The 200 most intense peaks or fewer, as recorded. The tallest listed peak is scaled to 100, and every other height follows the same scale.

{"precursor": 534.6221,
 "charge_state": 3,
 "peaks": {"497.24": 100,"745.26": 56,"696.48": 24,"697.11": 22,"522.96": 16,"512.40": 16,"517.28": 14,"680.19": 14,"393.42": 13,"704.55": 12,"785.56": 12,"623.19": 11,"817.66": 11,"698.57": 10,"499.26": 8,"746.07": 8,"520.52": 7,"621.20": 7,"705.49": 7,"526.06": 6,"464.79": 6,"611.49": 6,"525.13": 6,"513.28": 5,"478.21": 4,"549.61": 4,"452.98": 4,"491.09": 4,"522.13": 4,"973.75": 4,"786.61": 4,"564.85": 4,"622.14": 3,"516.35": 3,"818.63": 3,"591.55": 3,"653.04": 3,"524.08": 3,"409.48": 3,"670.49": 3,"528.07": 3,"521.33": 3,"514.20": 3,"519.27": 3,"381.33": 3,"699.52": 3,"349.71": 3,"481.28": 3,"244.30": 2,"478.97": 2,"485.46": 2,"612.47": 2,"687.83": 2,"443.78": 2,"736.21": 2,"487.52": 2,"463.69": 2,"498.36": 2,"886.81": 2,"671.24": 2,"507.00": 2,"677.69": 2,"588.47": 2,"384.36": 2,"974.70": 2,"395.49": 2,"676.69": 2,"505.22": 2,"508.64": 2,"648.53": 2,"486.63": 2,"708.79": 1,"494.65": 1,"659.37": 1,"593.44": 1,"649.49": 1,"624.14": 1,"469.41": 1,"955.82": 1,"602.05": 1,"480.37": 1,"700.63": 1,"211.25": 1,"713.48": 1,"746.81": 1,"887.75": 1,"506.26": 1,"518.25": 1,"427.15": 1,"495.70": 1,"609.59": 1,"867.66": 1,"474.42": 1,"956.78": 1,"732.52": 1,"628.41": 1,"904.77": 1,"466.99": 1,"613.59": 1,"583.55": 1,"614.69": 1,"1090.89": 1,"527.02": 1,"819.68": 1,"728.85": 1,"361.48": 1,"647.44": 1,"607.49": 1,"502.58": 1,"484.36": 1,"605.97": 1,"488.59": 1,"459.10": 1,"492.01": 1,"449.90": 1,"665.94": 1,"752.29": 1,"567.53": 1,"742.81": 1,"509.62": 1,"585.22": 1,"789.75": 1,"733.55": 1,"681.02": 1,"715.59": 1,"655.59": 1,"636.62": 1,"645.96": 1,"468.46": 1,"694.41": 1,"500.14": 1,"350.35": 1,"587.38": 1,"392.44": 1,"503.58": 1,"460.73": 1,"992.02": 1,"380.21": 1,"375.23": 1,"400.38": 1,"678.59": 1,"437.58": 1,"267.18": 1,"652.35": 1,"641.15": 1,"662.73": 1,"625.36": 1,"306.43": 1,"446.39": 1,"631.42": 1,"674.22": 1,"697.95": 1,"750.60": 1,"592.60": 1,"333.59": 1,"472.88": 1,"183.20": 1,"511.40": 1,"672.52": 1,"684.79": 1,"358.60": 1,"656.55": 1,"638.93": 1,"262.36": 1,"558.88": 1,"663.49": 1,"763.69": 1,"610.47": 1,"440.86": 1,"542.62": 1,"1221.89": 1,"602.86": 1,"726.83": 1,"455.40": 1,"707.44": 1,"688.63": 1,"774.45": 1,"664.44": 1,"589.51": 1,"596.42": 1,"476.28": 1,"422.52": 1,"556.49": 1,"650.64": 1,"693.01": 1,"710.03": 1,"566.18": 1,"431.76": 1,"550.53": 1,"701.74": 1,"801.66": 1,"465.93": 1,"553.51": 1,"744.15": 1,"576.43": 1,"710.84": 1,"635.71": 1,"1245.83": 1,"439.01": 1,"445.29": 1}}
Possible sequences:
#1 IPFFAAGISSVMHPK, probability 99%
Modifications: none; Elemental formula: C76H116N18O18S; Mass error: +0.6 ppm; Organism: Selaginella moellendorffii; Stretches of unproven order: A5-G7, S10-V11, P14-K15
Interpreted peaks: 497.24 y14+++ | 745.26 y14++ | 696.48 y13++ | 512.40 y4 | 680.19 b13++ | 393.42 y7++ | 704.55 b7 | 785.56 y7 | 623.19 y12++ | 817.66 b8 | 698.57 y6 | 705.49 b7 isotope | 513.28 y4 isotope | 549.61 y11++ | 452.98 b9++ | 973.75 b10-H2O | 786.61 y7 isotope | 818.63 b8 isotope | 409.48 b8++ | 381.33 y3 | 699.52 y6 isotope | 244.30 y2 | 974.70 b10-H2O isotope

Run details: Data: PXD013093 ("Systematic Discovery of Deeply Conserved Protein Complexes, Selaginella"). In terms of species, the sample is from Selaginella moellendorffii. Sample conditions: run type: fraction series; material: green tissue; extract: native protein extract, size exclusion chromatography; fraction: SEC fraction 26. Cleavage enzyme: trypsin. MS instrument: Orbitrap Fusion Lumos. Fragment tolerance: 0.5 m/z.